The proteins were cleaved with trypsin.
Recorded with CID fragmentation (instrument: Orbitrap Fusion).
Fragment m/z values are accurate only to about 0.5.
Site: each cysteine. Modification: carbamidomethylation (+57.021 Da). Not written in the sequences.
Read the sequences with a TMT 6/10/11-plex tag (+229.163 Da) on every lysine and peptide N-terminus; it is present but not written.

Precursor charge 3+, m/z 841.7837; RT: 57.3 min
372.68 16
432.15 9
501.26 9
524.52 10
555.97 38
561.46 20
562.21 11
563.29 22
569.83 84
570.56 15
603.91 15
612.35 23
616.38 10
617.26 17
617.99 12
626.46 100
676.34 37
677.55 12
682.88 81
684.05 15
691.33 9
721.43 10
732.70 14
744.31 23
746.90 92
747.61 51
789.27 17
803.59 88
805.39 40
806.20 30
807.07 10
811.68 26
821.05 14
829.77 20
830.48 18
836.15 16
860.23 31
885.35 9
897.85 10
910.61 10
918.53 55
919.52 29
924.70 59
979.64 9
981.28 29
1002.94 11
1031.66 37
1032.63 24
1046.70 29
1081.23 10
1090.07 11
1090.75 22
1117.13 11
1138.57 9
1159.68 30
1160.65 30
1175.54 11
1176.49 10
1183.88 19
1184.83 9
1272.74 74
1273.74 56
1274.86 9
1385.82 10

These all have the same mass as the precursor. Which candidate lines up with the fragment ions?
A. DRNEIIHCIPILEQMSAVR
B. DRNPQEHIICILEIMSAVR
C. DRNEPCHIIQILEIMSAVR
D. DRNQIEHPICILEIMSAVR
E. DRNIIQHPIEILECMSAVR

Choice C (DRNEPCHIIQILEIMSAVR).

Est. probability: 99%
Annotation:
y4	432.15
y5 +M	563.29
y6 +I	676.34
y7 +E	805.39
y8 +L	918.53
y9 +I	1031.66
y10 +Q	1159.68
y11 +I	1272.74
y12 +I	1385.82
b2 +DR	501.26
b4 +NE	744.31
b4++	372.68
b7 +PCH	1138.57
b7++	569.83
b8++ +I	626.46
b9++ +I	682.88
b10++ +Q	746.90
b11++ +I	803.59
b12++ +L	860.23
b13++ +E	924.70
b14++ +I	981.28
b15++ +M	1046.70
b16-H2O++ or y18-H2O++	1081.23
b16++ or y18++	1090.07
y8 13C	919.52
y9 13C	1032.63
y11 13C	1273.74